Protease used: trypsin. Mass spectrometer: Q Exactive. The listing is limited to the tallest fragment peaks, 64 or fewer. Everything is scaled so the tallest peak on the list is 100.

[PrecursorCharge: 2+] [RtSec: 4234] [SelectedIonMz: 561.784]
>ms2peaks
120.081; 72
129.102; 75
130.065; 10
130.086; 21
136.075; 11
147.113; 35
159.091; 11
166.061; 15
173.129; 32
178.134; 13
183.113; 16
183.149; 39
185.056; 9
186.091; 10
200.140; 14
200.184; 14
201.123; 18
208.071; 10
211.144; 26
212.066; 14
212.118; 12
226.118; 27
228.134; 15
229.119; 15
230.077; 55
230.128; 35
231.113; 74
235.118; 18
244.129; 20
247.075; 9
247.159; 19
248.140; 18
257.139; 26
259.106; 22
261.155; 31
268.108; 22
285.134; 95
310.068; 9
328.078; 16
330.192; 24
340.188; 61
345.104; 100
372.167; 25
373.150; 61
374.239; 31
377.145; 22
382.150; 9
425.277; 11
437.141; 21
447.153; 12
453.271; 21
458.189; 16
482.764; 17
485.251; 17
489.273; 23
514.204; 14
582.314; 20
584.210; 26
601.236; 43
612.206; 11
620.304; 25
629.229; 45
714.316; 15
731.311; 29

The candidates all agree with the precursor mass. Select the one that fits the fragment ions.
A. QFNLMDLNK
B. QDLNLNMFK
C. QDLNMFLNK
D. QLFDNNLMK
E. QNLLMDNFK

Candidate A. Compare the matched b and y ions: 5 for A, 1 for B, 3 for C, 1 for D and 1 for E.

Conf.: near certain, 99%
Peaks accounted for:
* 120.081 = F immonium
* 129.102 = y1-H2O+
* 130.086 = y1-NH3+
* 147.113 = y1+
* 244.129 = y2-NH3+
* 248.140 = a2+
* 259.106 = b2-NH3+
* 261.155 = y2+
* 372.167 = b3-H2O+
* 373.150 = b3-NH3+
* 374.239 = y3+
* 485.251 = b4-H2O+
* 489.273 = y4+
* 620.304 = y5+
* 731.311 = b6-H2O+